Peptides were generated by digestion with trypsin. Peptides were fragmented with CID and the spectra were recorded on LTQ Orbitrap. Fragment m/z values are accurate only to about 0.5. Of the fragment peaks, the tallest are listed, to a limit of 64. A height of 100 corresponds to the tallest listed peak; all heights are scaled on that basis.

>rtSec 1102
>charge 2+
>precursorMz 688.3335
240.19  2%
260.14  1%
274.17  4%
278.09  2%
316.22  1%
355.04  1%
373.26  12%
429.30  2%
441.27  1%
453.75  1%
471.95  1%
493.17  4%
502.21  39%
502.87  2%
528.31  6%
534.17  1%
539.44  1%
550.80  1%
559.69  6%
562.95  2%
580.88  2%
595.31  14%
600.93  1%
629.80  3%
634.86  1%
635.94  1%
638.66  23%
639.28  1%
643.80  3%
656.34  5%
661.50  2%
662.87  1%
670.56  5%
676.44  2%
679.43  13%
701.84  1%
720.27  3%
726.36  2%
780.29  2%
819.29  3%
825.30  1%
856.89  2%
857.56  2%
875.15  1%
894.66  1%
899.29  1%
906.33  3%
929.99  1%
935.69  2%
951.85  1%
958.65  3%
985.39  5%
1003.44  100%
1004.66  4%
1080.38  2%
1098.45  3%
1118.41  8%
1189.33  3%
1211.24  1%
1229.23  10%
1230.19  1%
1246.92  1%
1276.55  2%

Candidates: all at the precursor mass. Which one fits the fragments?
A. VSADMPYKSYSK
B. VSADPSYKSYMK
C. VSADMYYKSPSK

Answer: B
The b and y ions that match come to 11 for A, 20 for B and 12 for C.

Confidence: confident, 99%
Fragment assignments:
| m/z | ion |
|---|---|
| 1003.44 | y8 |
| 502.21 | y8++ |
| 638.66 | y11++ |
| 595.31 | y10++ |
| 679.43 | parent-H2O++ |
| 373.26 | b4 |
| 1229.23 | b11 |
| 1118.41 | y9 |
| 559.69 | y9++ |
| 528.31 | y4 |
| 985.39 | y8-H2O |
| 656.34 | y5 |
| 493.17 | y8-H2O++ |
| 906.33 | y7 |
| 819.29 | y6 |
| 1189.33 | y10 |
| 720.27 | b7 |
| 1098.45 | b10 |
| 629.80 | y11-H2O++ |
| 240.19 | b3-H2O |
| 1276.55 | y11 |
| 1230.19 | b11 13C |